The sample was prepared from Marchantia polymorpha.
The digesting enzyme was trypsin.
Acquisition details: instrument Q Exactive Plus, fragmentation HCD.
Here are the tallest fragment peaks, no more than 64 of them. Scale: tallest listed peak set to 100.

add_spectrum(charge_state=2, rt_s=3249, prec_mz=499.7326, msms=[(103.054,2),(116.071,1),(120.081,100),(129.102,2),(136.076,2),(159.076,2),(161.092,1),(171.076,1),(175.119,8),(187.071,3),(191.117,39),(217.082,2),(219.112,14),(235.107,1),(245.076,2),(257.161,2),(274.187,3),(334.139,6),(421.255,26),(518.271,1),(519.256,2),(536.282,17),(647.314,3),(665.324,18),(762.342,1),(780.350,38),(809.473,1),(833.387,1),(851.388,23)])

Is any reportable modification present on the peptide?
Yes, this peptide carries deamidation on N5.

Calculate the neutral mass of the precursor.
997.451 Da, found by subtracting 1.00728 from the m/z and multiplying the difference by 2.

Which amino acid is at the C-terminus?
It is arginine (R).

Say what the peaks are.
y1 +R at 175.119; y2 +V at 274.187; y3 +F at 421.255; y4 +N(deam) at 536.282; y5 +E at 665.324; y6 +D at 780.350; y7 +A at 851.388; b2 +FA at 219.112; b3 +D at 334.139; y2-NH3 at 257.161; y4-H2O at 518.271; y4-NH3 at 519.256; y5-H2O at 647.314; y6-H2O at 762.342; a2 at 191.117; int AD-CO at 159.076; int AD at 187.071; int DE-CO at 217.082; int DE at 245.076; Imm-F at 120.081

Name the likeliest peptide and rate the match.
1. FADEN(deam)FVR, 0.99

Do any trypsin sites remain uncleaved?
No site was missed.